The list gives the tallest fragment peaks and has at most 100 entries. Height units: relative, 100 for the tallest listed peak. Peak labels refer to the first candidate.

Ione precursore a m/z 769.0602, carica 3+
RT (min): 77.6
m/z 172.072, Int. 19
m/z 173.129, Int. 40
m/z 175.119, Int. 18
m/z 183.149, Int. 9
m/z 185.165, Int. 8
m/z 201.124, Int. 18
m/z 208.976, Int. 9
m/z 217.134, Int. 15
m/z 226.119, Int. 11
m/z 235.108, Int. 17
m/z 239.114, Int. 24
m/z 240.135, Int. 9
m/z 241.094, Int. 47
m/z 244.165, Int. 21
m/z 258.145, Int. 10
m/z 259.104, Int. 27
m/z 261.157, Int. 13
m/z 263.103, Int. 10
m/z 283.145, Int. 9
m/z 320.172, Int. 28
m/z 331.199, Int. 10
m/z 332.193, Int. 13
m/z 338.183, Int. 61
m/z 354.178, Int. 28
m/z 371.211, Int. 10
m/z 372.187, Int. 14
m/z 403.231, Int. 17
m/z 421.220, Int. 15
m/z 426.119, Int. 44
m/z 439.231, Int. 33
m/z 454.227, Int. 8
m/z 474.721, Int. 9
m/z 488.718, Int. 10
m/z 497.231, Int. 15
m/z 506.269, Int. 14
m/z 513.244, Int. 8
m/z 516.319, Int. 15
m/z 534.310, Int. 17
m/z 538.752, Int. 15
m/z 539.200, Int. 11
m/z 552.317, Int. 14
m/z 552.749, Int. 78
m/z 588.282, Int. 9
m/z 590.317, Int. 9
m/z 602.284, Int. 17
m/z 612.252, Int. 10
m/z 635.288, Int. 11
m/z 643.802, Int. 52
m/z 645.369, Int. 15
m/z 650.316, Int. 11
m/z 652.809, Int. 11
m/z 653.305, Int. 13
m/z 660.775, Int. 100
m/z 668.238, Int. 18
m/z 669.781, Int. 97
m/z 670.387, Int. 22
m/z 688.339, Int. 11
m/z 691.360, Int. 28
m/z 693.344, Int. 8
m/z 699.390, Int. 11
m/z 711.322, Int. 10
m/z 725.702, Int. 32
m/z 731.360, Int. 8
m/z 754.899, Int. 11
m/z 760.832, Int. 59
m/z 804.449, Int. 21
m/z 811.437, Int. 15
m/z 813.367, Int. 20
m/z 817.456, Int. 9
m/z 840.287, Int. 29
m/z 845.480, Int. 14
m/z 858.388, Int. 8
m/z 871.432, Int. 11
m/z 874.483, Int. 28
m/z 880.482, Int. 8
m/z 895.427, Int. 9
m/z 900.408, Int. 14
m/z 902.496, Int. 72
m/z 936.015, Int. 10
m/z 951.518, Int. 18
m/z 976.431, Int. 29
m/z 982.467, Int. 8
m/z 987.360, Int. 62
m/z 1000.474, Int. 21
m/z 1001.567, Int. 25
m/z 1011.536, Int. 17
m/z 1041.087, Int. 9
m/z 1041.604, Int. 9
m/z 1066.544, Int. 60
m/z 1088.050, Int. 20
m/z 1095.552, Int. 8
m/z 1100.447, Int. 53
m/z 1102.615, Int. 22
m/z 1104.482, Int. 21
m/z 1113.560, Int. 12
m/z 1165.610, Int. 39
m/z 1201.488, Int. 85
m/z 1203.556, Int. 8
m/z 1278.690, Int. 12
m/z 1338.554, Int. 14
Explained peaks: 235.108 a2 | 240.135 int. TVG-H2O | 258.145 int. TVG | 261.157 y2 | 263.103 b2 | 332.193 y3 | 371.211 y7-NH3²⁺ | 403.231 y4 | 488.718 b7²⁺ | 513.244 b4 | 516.319 y5 | 552.749 b8²⁺ | 602.284 b9²⁺ | 643.802 b10-H2O²⁺ | 645.369 y6 | 650.316 b5 | 652.809 b10²⁺ | 653.305 b10²⁺ M+1 | 693.344 b11-H2O²⁺ | 813.367 b6 | 845.480 y8 | 895.427 b15²⁺ | 902.496 y9 | 976.431 b7 | 1001.567 y10 | 1102.615 y11 | 1104.482 b8 | 1203.556 b9
Possible peptides: {"DFLHHYYQVTVGSLELAANK": 0.99}
Mass error: +2.1 ppm
Explained intensity: 25%
Bond coverage: 15 of 19
Protein match: RNA helicase (Esi_0104_0010, D7FGZ5)
Species: Ectocarpus siliculosus
Precursor neutral mass: 2304.159 Da
Likely interfering peptide: PGPFSVAEDPGDFHIFNVHHGFPEGLVR/4 at m/z 769.38, with 175.119 y1 | 670.387 y6 | 817.456 y7 | 874.483 y8 | 900.408 b9 | 1011.536 y9

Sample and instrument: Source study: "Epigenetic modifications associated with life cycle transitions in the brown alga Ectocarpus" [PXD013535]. Organism(s): Ectocarpus siliculosus. Peptides were produced with trypsin as the protease. MS2 spectra: HCD, acquired on Q Exactive HF-X.